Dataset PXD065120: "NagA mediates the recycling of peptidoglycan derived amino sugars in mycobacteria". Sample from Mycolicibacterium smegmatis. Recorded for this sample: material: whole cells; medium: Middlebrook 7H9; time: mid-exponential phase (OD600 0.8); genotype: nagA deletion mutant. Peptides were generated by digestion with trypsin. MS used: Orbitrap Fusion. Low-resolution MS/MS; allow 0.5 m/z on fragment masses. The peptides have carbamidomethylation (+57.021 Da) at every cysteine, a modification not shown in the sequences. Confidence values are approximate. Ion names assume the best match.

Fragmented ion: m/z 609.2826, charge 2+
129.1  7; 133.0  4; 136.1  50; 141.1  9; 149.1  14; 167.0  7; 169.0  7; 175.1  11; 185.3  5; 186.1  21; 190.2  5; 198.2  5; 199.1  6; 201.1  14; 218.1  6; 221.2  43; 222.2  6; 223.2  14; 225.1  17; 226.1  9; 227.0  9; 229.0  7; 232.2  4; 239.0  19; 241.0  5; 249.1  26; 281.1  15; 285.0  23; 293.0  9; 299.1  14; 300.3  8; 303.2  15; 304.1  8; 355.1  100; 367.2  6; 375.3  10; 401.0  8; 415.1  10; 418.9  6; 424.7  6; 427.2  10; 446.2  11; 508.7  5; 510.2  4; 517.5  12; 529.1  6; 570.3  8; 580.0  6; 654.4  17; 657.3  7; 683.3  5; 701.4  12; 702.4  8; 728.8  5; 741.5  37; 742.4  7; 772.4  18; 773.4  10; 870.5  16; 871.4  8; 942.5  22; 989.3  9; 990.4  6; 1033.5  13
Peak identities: 175.1 is y1 +R; 303.2 is y2 +Q; 701.4 is y6; 772.4 is y7 +A; 989.3 is y9 +GC; 229.0 is b2 +LD; 446.2 is b4 +GC; 683.3 is y6-H2O; 201.1 is a2; 773.4 is y7 isotope; 990.4 is y9 isotope
Peptide call: LDGCATPAEQR
Est. probability: 90%
Theoretical neutral mass: 1216.5506 Da
Explained intensity: 14%
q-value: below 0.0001
Source protein: TatD-related deoxyribonuclease (tatD, I7G7N5)
Precursor neutral mass: 1216.551 Da
Order not shown by the fragments: L1-D2, G3-C4, T6-E9